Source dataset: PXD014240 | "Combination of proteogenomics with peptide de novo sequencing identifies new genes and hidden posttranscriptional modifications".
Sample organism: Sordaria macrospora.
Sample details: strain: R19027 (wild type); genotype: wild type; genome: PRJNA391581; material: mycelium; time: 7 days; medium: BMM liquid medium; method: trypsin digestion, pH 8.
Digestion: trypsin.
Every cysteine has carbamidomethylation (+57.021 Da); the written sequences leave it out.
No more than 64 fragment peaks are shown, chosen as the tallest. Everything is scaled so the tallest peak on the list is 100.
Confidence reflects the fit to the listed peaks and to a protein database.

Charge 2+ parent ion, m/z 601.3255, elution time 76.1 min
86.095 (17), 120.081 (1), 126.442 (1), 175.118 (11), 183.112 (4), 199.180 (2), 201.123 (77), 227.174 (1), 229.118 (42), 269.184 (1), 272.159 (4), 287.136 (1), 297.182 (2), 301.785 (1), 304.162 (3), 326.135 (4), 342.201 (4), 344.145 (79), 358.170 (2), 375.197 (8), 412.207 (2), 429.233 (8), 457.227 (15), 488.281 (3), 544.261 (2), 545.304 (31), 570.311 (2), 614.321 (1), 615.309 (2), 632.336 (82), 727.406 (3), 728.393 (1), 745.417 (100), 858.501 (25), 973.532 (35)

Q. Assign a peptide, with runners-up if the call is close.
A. DLDILSGLAER
Probability correct: 0.99
Close rivals: none found

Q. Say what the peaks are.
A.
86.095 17 L/I immonium
120.081 1 ?
126.442 1 ?
175.118 11 y1
183.112 4 ?
199.180 2 internal-IL-28
201.123 77 a2
227.174 1 internal-IL
229.118 42 b2
269.184 1 ?
272.159 4 ?
287.136 1 y2-17
297.182 2 ?
301.785 1 ?
304.162 3 y2
326.135 4 b3-18
342.201 4 internal-LDI
344.145 79 b3
358.170 2 y3-17
375.197 8 y3
412.207 2 ?
429.233 8 a4
457.227 15 b4
488.281 3 y4
544.261 2 ?
545.304 31 y5
570.311 2 b5
614.321 1 y6-18
615.309 2 y6-17
632.336 82 y6
727.406 3 y7-18
728.393 1 y7-17
745.417 100 y7
858.501 25 y8
973.532 35 y9

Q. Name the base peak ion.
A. The peak at m/z 745.417 comes from y7, that is, the last 7 residues (LSGLAER), charge 1+.

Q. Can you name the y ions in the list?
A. y1, y2, y3, y4, y5, y6, y7, y8 and y9.

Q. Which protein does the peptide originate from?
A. Methyltransferase domain-containing protein (SMACR_06587, A0A8S9A1K3), residues 210 to 220.

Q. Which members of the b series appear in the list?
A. b2, b3, b4 and b5.